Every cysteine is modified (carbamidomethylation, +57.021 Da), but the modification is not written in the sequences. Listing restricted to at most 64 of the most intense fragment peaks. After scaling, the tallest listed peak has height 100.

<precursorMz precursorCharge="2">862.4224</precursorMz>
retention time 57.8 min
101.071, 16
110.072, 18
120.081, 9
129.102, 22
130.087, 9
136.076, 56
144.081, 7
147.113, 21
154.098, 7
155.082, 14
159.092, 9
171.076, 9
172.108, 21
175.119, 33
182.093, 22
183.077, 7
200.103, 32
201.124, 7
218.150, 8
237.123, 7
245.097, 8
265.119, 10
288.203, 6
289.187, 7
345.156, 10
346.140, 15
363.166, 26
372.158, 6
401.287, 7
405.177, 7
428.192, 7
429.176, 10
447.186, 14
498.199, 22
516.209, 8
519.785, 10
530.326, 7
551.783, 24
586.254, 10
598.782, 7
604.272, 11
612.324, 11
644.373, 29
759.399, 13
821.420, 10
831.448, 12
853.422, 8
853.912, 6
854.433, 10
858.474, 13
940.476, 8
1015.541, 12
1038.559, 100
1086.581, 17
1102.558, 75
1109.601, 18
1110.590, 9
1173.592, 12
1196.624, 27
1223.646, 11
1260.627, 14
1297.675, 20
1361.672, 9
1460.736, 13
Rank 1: QAYTSAPM[+15.9949]VDNELLR
Estimated confidence: firm
PTMs: oxidation on M8; Precursor error: +3.2 ppm; Cleavages seen: 12 of 14; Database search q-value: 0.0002; Protein match: Zinc finger CCCH domain-containing protein 13 (ZC3H13, Q5T200); Residues: 1617-1631; Taxon: Homo sapiens
Ions assigned:
m/z 175.119: y(1) +R
m/z 288.203: y(2) +L
m/z 401.287: y(3) +L
m/z 530.326: y(4) +E
m/z 644.373: y(5) +N
m/z 759.399: y(6) +D
m/z 858.474: y(7) +V
m/z 1102.558: y(9) +PM[+15.9949]
m/z 551.783: y(9)++
m/z 1173.592: y(10) +A
m/z 1260.627: y(11) +S
m/z 1361.672: y(12) +T
m/z 200.103: b(2) +QA
m/z 363.166: b(3) +Y
m/z 1038.559: y(9)-CH4SO
m/z 519.785: y(9)-CH4SO++
m/z 1109.601: y(10)-CH4SO
m/z 1196.624: y(11)-CH4SO
m/z 1297.675: y(12)-CH4SO
m/z 1460.736: y(13)-CH4SO
m/z 182.093: b(2)-H2O
m/z 183.077: b(2)-NH3
m/z 345.156: b(3)-H2O
m/z 346.140: b(3)-NH3
m/z 447.186: b(4)-NH3
m/z 604.272: b(6)-H2O
m/z 101.071: a(1)
m/z 172.108: a(2)
m/z 853.422: p-H2O++
m/z 853.912: p-NH3++
m/z 237.123: int(YT-CO)
m/z 245.097: int(PM[+15.9949])
m/z 265.119: int(YT)
m/z 136.076: imm Y

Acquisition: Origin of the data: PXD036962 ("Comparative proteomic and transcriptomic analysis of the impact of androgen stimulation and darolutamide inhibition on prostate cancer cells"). The sample is from Homo sapiens. Cleavage enzyme: trypsin. Instrument: Q Exactive Plus, HCD.